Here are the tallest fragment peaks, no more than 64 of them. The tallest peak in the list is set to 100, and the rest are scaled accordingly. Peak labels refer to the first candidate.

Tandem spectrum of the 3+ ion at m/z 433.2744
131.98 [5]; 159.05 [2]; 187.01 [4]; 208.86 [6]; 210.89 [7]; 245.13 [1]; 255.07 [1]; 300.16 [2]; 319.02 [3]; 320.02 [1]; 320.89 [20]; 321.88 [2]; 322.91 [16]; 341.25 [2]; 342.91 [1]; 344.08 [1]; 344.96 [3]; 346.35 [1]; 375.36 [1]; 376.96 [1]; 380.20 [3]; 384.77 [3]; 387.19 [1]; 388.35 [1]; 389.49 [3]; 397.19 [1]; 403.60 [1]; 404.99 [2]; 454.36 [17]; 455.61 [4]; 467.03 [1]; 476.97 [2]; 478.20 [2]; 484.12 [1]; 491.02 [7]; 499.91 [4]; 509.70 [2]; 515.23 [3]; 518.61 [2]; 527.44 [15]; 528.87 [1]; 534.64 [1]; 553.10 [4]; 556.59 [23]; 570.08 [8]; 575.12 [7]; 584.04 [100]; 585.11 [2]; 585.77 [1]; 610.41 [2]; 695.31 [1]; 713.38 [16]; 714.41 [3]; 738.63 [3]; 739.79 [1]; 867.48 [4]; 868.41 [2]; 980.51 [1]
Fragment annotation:
mz,ion
131.98,y1
499.91,y9++
556.59,y10++
187.01,b2
300.16,b3
713.38,b7
527.44,b10++
584.04,b11++
159.05,a2
714.41,b7 13C
Peptide: DALEKGVKLVLI
Assignment confidence: 99%
Modified residues: none
Calculated monoisotopic mass: 1296.8017 Da
Explained intensity: 52%
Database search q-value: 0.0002
Protein match: Probable sulfite reductase [NADPH] flavoprotein component (SPCC584.01c, Q09878)
Position in protein: 481-492
Neutral mass: 1296.801 Da
Order not shown by the fragments: D1-A2, E4-V7, K8-V10

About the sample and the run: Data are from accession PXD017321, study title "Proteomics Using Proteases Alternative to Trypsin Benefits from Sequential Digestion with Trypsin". Sampled organism(s): Schizosaccharomyces pombe OY26. These are CID spectra acquired on LTQ Orbitrap Elite. MS2 resolution: low (0.5 m/z tolerance).